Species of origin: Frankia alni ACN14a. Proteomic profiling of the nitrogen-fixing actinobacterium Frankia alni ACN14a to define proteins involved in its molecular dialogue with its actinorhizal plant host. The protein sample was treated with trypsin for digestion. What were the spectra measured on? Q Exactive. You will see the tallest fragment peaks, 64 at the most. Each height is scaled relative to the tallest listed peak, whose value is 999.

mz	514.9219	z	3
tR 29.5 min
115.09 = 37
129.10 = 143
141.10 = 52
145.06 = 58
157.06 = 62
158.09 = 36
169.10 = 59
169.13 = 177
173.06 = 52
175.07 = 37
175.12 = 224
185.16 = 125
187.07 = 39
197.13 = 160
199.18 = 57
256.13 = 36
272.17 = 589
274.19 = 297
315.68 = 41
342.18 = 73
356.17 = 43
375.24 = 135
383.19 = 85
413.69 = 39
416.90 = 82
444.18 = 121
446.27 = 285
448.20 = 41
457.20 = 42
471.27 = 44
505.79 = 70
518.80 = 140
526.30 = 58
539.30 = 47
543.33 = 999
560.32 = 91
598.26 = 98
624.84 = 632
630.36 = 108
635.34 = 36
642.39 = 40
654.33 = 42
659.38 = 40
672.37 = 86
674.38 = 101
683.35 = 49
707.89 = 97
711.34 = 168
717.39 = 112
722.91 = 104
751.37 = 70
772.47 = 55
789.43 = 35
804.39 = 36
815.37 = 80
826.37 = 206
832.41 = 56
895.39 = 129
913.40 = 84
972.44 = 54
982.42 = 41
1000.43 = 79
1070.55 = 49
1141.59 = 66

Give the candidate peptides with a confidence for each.
DGDRPGLDSSPASLR
Confidence: very high, 99%

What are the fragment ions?
141.10 -> PA-CO internal, 145.06 -> a2, 157.06 -> SS-H2O internal, 158.09 -> y1-NH3, 169.10 -> PA internal, 173.06 -> b2, 175.07 -> SS internal, 175.12 -> y1, 256.13 -> SPA internal, 272.17 -> y5^2, 315.68 -> y6^2, 356.17 -> b7^2, 375.24 -> y3, 383.19 -> PGLD internal, 413.69 -> b8^2, 444.18 -> b4, 446.27 -> y4, 448.20 -> b9-H2O^2, 457.20 -> b9^2, 526.30 -> y5-NH3, 543.33 -> y5, 598.26 -> b6, 630.36 -> y6, 683.35 -> a7, 711.34 -> b7, 717.39 -> y7, 826.37 -> b8, 832.41 -> y8, 895.39 -> b9-H2O, 913.40 -> b9, 972.44 -> a10, 982.42 -> b10-H2O, 1000.43 -> b10